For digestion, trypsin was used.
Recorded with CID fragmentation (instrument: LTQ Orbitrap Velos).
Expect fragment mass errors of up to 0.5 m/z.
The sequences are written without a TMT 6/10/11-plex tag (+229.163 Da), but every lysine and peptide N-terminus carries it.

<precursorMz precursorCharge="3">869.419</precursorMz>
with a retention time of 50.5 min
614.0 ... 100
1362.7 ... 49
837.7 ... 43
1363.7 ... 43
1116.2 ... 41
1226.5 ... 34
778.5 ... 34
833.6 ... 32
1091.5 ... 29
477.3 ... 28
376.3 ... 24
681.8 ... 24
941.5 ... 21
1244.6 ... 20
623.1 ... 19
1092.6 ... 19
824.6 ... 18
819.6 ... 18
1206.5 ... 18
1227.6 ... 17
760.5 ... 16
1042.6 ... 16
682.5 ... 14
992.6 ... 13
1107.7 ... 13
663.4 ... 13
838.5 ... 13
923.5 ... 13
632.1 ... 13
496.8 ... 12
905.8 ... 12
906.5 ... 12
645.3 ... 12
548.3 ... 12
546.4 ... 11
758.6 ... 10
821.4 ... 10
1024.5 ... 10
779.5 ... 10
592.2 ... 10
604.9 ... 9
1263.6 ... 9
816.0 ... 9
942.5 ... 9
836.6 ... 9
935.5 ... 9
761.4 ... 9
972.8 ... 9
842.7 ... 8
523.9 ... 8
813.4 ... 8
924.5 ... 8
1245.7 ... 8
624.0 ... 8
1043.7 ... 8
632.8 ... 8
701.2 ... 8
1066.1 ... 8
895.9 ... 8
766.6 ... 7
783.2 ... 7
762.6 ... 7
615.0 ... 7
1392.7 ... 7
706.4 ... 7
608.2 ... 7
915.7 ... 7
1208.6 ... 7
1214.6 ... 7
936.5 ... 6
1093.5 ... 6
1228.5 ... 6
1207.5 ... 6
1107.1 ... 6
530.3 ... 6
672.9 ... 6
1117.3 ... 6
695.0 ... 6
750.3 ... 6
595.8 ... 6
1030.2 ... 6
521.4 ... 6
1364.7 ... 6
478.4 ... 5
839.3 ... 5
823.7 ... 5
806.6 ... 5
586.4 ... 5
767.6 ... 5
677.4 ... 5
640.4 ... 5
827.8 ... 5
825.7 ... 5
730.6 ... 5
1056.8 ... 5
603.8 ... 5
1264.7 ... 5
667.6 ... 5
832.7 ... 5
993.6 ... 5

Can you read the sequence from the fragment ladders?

Precursor m/z = 869.419, charge = 3+, neutral mass = 2605.235 Da.

y series, reading in from the C-terminus, initial value water plus a proton (19.018):
y1 376.3: +357.3 = K(+229.16)
y2 477.3: +101.0 = T
y3 548.3: +71.0 = A
y4 663.4: +115.1 = D
y5 778.5: +115.1 = D
y6 941.5: +163.0 = Y
y7 1042.6: +101.1 = T
y ion 1244.6: +202.0 = a gap that fits A + M, or C + V, or D + S, or T + T (order open)
Spacing between the final y ion and MH+: 1361.6 = an unassigned stretch

From the N-terminus, the b series, with one proton (1.007) as its origin:
b2 521.4: +520.4 = a gap that fits Q + Y, after taking off the terminal +229.16 (order open)
b3 592.2: +70.8 = A
b4 706.4: +114.2 = N
b5 821.4: +115.0 = D
b6 935.5: +114.1 = N
b7 992.6: +57.1 = G
b8 1091.5: +98.9 = V
b9 1206.5: +115.0 = D
b10 1263.6: +57.1 = G
b11 1362.7: +99.1 = V

Reading, N- to C-terminus: <520.4>ANDNGVDGV<202.0>TYDDATK (unresolved stretches are given as masses).

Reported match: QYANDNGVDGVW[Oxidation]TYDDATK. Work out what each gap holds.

520.4 Da is [TMT6plex]-QY, whose residues add up to 520.285.
202.0 Da is W[Oxidation], whose residues add up to 202.074.
Calculated mass 2605.234 Da; observed 2605.235 Da.

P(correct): 90%
Marked peaks: 376.3 = y1, 477.3 = y2, 548.3 = y3, 663.4 = y4, 778.5 = y5, 941.5 = y6, 1042.6 = y7, 1244.6 = y8, 758.6 = y11²⁺, 836.6 = y13²⁺, 521.4 = b2, 592.2 = b3, 706.4 = b4, 821.4 = b5, 935.5 = b6, 992.6 = b7, 1091.5 = b8, 1206.5 = b9, 603.8 = b9²⁺, 1263.6 = b10, 1362.7 = b11, 681.8 = b11²⁺, 833.6 = b13²⁺, 972.8 = b15²⁺, 1116.2 = b18²⁺, 923.5 = y6-H2O, 1024.5 = y7-H2O, 824.6 = b13-H2O²⁺, 478.4 = y2+i, 779.5 = y5+i, 936.5 = b6+i, 942.5 = y6+i, 993.6 = b7+i, 1092.6 = b8+i, 1207.5 = b9+i, 1264.7 = b10+i, 1363.7 = b11+i